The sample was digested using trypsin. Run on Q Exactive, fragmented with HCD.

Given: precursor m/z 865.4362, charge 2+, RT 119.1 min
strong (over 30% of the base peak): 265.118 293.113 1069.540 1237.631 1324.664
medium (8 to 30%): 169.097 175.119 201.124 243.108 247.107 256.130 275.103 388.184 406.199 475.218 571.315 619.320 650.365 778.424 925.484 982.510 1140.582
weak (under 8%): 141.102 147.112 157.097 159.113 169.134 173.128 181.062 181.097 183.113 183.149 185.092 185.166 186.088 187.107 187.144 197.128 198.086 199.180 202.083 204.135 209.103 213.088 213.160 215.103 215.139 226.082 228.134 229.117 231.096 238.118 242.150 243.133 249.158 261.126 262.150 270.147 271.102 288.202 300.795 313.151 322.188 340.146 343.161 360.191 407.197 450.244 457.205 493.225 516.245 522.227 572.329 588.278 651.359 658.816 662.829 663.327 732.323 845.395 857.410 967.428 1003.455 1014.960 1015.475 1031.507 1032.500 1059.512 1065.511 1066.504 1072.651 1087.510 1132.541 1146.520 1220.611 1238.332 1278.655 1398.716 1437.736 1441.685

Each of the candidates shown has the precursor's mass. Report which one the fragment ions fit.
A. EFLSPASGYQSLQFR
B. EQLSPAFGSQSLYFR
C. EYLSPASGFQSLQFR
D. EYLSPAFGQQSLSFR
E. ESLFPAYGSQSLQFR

C, peptide EYLSPASGFQSLQFR.

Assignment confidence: 90%
Assignments: y11 at 1237.63 | b2 at 293.11 | a2 at 265.12 | y12 at 1324.66 | y9 at 1069.54 | y8 at 982.51 | y1 at 175.12 | y10 at 1140.58 | LS internal at 201.12 | b4-H2O at 475.22 | y6 at 778.42 | SPA internal at 256.13 | y5 at 650.37 | y11++ at 619.32 | b3-H2O at 388.18 | b3 at 406.20 | PA internal at 169.10 | b2-H2O at 275.10 | y7 at 925.48 | SP internal at 185.09 | PA-CO internal at 141.10 | y3 at 450.24 | y13 at 1437.74 | LS-CO internal at 173.13 | y2 at 322.19 | LS-H2O internal at 183.11 | SP-CO internal at 157.10 | y11-NH3 at 1220.61 | SPA-H2O internal at 238.12 | y12++ iso1 at 663.33 | LQ internal at 242.15 | y12++ at 662.83 | b4 at 493.23 | PASGFQ internal at 588.28 | PASG internal at 313.15 | SPAS internal at 343.16